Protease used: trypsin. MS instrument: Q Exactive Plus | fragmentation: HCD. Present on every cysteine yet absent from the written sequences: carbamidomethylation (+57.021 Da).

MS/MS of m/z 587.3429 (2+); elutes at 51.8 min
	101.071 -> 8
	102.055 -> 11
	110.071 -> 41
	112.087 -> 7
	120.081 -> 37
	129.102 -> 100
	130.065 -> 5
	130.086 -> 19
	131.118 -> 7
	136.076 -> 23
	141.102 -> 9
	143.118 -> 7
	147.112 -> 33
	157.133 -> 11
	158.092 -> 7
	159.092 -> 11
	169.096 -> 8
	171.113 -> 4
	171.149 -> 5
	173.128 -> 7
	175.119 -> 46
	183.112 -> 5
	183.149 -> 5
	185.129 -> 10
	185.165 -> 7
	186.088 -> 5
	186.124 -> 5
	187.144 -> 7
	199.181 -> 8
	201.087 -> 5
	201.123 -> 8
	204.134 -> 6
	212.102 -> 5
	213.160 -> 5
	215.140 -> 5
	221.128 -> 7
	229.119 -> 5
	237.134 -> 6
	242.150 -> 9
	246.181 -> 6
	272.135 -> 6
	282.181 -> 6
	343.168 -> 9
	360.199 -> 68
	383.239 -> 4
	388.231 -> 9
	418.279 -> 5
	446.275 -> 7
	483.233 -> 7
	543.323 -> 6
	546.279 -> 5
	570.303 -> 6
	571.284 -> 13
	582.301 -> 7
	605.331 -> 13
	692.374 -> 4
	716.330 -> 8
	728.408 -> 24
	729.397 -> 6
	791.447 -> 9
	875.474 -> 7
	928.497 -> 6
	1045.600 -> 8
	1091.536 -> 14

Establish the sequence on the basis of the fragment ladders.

Precursor neutral mass is 1172.671 Da (m/z 587.3429, charge state 2+).

The y-ion series, read from the C-terminus, with a start of 19.018 (water plus a proton):
y1 147.112: +128.094 = K
y2 246.181: +99.069 = V
y3 383.239: +137.058 = H
y 728.408: +345.169 = an unread stretch
y 875.474: +147.066 = F
How far from the last y ion to MH+? 298.20 = an unread stretch

For the b series, read from the N-terminus and start from a proton (1.007):
b2 186.124: +185.117 = a gap consistent with G + K
b4 446.275: +260.151 = a gap consistent with F + L/I
b5 543.323: +97.048 = P
b7 791.447: +248.124 = a gap consistent with F + T
b8 928.497: +137.050 = H
Subtracting water and the last b ion from MH+: 227.17 = a gap consistent with K + V

Across the two ladders, b 186.124 to the complement of y 875.474: 113.09 = L/I

What the steps support is {185.117}LFP{248.124}HVK; they leave the rest open. Leu and Ile weigh the same, so both are written L.

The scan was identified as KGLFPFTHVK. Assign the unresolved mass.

The gap of 185.117 is KG, calculated 185.116.
The gap of 248.124 is FT, calculated 248.116.
Total: 1172.671 Da calculated, 1172.671 Da from the precursor.

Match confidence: secure
Matched peaks:
| m/z | ion |
|---|---|
| 110.071 | immonium H |
| 120.081 | immonium F |
| 129.102 | y1-H2O |
| 130.086 | y1-NH3 |
| 147.112 | y1 |
| 169.096 | b2-NH3 |
| 186.124 | b2 |
| 246.181 | y2 |
| 282.181 | b3-NH3 |
| 383.239 | y3 |
| 418.279 | a4 |
| 446.275 | b4 |
| 483.233 | int(PFTH) |
| 543.323 | b5 |
| 582.301 | int(PFTHV) |
| 728.408 | y6 |
| 791.447 | b7 |
| 875.474 | y7 |
| 928.497 | b8 |